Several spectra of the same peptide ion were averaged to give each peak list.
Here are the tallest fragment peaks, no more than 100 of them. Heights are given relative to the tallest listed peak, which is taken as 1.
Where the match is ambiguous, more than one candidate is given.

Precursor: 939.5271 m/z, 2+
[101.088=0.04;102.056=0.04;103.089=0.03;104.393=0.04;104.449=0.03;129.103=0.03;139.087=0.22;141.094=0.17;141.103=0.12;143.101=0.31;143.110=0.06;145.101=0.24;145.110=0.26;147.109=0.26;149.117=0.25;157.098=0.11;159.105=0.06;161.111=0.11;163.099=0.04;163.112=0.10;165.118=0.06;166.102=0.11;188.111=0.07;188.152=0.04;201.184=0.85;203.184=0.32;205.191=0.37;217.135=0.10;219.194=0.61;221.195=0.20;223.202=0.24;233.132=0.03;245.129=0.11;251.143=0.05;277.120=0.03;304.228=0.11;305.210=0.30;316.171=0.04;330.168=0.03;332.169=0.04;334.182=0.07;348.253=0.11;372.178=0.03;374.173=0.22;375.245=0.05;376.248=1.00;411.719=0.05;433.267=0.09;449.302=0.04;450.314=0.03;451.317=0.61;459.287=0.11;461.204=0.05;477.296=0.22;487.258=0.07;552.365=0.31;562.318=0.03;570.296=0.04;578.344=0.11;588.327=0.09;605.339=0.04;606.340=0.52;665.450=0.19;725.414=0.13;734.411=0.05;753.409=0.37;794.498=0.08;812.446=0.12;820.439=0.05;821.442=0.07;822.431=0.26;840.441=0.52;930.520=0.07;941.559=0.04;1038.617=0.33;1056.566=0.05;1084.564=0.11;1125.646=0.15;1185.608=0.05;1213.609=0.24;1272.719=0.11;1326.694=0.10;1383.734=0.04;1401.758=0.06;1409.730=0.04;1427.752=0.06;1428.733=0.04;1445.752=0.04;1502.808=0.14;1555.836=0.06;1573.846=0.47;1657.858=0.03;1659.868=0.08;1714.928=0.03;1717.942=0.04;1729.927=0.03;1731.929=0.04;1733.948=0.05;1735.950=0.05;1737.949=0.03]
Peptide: (+304.21)-ATEFSPFELTK(+304.21) (0.99)
Modified residues: an iTRAQ 8-plex tag on the N-terminus and an iTRAQ 8-plex tag on K11
Molecular formula: C73[13C]14H136N18[15N]2O25
Intensity explained: 50%
From protein: NADH-quinone oxidoreductase subunit C/D (nuoC, P33599)
Species: Escherichia coli
Stretches of unproven order: none
Assignments: y1 = 451.32 | y2 = 552.37 | y3 = 665.45 | y4 = 794.50 | y5 = 941.56 | y6 = 1038.62 | y7 = 1125.65 | y8 = 1272.72 | y9 = 1401.76 | y10 = 1502.81 | b1 = 376.25 | b2 = 477.30 | b3 = 606.34 | b4 = 753.41 | b5 = 840.44 | b7 = 1084.56 | b8 = 1213.61 | b9 = 1326.69 | b10 = 1427.75 | y9-H2O = 1383.73 | b2-H2O = 459.29 | b3-H2O = 588.33 | b5-H2O = 822.43 | b10-H2O = 1409.73 | a1 = 348.25 | a2 = 449.30 | a3 = 578.34 | a4 = 725.41 | a5 = 812.45 | a7 = 1056.57 | a8 = 1185.61 | precursor-H2O^2+ = 930.52 | int PF-CO = 217.14 | int PF = 245.13 | int EF = 277.12 | int PFE = 374.17 | int EFSP = 461.20 | int PFEL = 487.26 | Imm-E = 102.06 | cleaved tag = 305.21 | b10 isotope = 1428.73

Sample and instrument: The sample was prepared from Escherichia coli. Fragmentation mode: HCD.